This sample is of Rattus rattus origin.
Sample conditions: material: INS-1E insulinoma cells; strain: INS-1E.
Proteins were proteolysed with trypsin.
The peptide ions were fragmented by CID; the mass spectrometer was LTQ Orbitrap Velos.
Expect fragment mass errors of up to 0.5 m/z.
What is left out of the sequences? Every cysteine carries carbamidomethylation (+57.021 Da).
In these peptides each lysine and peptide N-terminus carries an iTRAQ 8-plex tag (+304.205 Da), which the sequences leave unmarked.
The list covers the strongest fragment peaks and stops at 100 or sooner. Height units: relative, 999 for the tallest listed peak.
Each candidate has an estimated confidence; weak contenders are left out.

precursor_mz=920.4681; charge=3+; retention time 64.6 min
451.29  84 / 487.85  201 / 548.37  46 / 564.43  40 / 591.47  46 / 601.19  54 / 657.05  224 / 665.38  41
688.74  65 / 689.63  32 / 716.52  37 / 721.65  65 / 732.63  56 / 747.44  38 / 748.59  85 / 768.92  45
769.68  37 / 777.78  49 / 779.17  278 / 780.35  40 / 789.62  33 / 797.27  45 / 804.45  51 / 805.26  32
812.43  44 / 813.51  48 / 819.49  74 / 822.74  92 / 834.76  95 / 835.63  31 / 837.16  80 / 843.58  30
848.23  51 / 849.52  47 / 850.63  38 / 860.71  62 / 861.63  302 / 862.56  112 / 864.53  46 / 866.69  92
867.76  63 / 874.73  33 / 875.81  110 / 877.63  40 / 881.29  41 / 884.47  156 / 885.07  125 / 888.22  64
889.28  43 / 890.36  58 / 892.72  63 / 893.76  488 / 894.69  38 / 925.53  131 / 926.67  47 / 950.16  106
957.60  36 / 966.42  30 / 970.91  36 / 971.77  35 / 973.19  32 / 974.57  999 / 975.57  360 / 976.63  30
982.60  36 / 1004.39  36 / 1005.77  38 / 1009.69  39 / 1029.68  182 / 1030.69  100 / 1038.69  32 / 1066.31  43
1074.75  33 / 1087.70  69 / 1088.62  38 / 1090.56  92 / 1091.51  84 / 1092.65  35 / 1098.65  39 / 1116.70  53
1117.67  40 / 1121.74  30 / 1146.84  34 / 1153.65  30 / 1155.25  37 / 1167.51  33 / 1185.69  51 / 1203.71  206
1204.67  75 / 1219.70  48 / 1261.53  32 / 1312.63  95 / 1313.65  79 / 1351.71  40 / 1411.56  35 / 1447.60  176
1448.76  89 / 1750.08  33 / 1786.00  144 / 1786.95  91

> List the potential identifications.
AGSVELPASSPM[Oxidation]PQLPPDTLEM[Oxidation]R
Estimated probability: 0.99

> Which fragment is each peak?
974.57 -> y_8+, 893.76 -> b_15++, 975.57 -> y_8+ isotope, 861.63 -> b_6+, 779.17 -> y_13++, 657.05 -> y_11++, 1203.71 -> b_10+, 487.85 -> y_8++, 1029.68 -> b_8+, 1447.60 -> b_12+, 884.47 -> b_15-H2O++, 1786.00 -> b_15+, 862.56 -> b_6+ isotope, 950.16 -> y_17++, 1030.69 -> b_8+ isotope, 1312.63 -> y_11+, 822.74 -> y_14++, 1786.95 -> b_15+ isotope, 1448.76 -> b_12+ isotope, 748.59 -> b_5+, 451.29 -> y_3+, 837.16 -> b_14++, 1313.65 -> y_11+ isotope, 1204.67 -> b_10+ isotope, 1087.70 -> y_9+, 1116.70 -> b_9+, 1185.69 -> b_10-H2O+, 1219.70 -> b_21++, 665.38 -> y_5+, 564.43 -> y_4+, 1117.67 -> b_9+ isotope, 1088.62 -> y_9+ isotope, 843.58 -> b_6-H2O+

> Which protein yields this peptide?
Ribonuclease P protein subunit p25-like protein (Rpp25l, A6IIW5, Rattus norvegicus), residues 7 to 29.

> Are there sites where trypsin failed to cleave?
No site was missed.

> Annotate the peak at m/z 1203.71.
What appears at m/z 1203.71 is b_10+, namely the first 10 residues (AGSVELPASS), charge 1+.

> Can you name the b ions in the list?
b5, b6, b8, b9, b10, b12, b14, b15 and b21.